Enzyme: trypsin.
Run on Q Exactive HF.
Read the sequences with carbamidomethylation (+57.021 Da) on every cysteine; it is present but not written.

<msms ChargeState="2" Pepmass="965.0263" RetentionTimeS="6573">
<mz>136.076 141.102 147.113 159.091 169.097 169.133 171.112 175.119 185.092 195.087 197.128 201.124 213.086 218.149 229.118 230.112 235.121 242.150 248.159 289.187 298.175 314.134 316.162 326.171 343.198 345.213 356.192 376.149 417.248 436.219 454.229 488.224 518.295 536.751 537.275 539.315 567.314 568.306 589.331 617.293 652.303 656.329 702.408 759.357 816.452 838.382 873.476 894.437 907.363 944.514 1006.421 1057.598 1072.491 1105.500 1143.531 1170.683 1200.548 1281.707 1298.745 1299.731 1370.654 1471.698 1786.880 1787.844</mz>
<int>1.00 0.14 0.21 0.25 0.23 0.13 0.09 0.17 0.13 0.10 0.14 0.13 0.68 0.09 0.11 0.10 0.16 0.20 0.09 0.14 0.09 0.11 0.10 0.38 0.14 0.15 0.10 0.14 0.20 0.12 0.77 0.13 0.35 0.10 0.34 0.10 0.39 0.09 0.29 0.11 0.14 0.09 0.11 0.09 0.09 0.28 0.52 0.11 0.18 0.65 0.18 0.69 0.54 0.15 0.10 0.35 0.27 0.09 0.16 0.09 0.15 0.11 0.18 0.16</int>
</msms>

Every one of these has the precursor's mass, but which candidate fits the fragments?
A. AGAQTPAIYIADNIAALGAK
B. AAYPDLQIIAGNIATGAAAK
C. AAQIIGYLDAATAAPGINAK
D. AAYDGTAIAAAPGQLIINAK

Best fit: B

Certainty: secure, 99%
Matched peaks:
m/z 136.076: imm. Y
m/z 147.113: y1
m/z 201.124: y2-17
m/z 218.149: y2
m/z 230.112: internal-ATG
m/z 242.150: internal-IAG
m/z 289.187: y3
m/z 326.171: internal-PDL
m/z 343.198: y4-17
m/z 356.192: internal-IAGN
m/z 376.149: internal-YPD
m/z 417.248: y5
m/z 454.229: internal-PDLQ
m/z 518.295: y6
m/z 567.314: internal-PDLQI
m/z 589.331: y7
m/z 702.408: y8
m/z 759.357: b7
m/z 816.452: y9
m/z 873.476: y10
m/z 944.514: y11
m/z 1057.598: y12
m/z 1170.683: y13
m/z 1281.707: y14-17
m/z 1298.745: y14